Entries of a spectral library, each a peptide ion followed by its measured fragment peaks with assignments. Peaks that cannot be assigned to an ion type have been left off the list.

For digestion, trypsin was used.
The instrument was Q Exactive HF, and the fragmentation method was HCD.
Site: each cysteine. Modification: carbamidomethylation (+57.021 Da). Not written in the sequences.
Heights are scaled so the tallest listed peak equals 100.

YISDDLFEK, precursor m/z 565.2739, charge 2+
120.081 14 F immonium
129.102 7 y1-H2O
130.086 2 y1-NH3
136.076 91 Y immonium
147.113 6 y1
201.123 4 IS internal
249.159 100 a2
258.144 5 y2-H2O
276.155 7 y2
277.154 11 b2
318.094 7 SDD internal
423.225 12 y3
431.180 9 ISDD internal
536.306 6 y4
651.334 7 y5
766.364 5 y6
853.393 77 y7
966.480 9 y8
ID confidence: very high

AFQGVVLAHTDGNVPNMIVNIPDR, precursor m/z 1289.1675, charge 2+
175.120 55 y1
285.155 7 QGV internal
387.199 100 y3
404.193 13 b4
475.266 11 a5
500.285 8 y4
503.259 30 b5
602.330 11 b6
614.322 14 y5
713.396 26 y6
715.413 12 b7
786.450 12 b8
923.506 23 b9
1024.550 10 b10
1139.589 23 b11
1168.610 89 y10
1267.682 11 y11
1280.663 41 prec-NH3²⁺
1409.707 34 b14
1438.740 30 y13
1553.758 12 y14
1654.826 10 y15
1791.894 26 y16
1862.927 14 y17
ID confidence: very high

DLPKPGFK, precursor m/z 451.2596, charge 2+
129.102 16 y1-H2O
130.086 4 y1-NH3
147.113 4 y1
201.123 100 a2
226.155 12 PK internal
229.119 12 b2
302.149 2 PGF internal
337.205 42 y6²⁺
351.204 1 y3
393.746 4 y7²⁺
442.748 2 prec-NH3²⁺
448.256 54 y4
527.295 4 PKPGF internal
576.349 5 y5
673.402 61 y6
ID confidence: very high

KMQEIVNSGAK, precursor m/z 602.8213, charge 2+
129.102 100 y1-H2O
130.086 10 y1-NH3
147.113 24 y1
260.141 6 b2
275.173 7 y3
362.204 6 y4
476.245 7 y5
575.311 28 y6
593.808 25 prec-H2O²⁺
688.396 11 y7
817.435 23 y8
945.493 34 y9
1076.541 32 y10
ID confidence: very high

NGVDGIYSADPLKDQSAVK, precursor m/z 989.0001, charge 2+
129.102 17 y1-H2O
147.113 21 y1
172.071 36 b2
246.180 19 y2
271.141 36 b3
386.166 16 b4
404.253 8 y4
426.163 17 b5-NH3
443.190 8 b5
528.278 32 a6
532.311 30 y5
539.249 32 b6-NH3
556.273 27 b6
647.332 19 y6
702.313 8 b7-NH3
711.367 8 y13²⁺
775.422 8 y7
796.417 26 y15²⁺
853.937 17 y16²⁺
979.994 14 prec-H2O²⁺
980.485 35 prec-NH3²⁺
985.569 100 y9
992.429 31 b10
1100.592 23 y10
1171.637 20 y11
1258.660 40 y12
1421.722 62 y13
1445.707 14 b14
1591.843 12 y15
1706.861 15 y16
ID confidence: very high

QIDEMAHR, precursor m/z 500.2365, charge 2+
175.118 22 y1
214.155 44 a2
224.140 10 b2-H2O
225.125 10 b2-NH3
245.076 11 DE internal
312.177 11 y2
313.147 13 y5-H2O²⁺
340.154 12 b3-NH3
383.212 42 y3
469.194 18 b4-NH3
491.233 100 prec-H2O²⁺
491.727 65 prec-NH3²⁺
514.255 37 y4
643.296 18 y5
758.326 94 y6
ID confidence: very high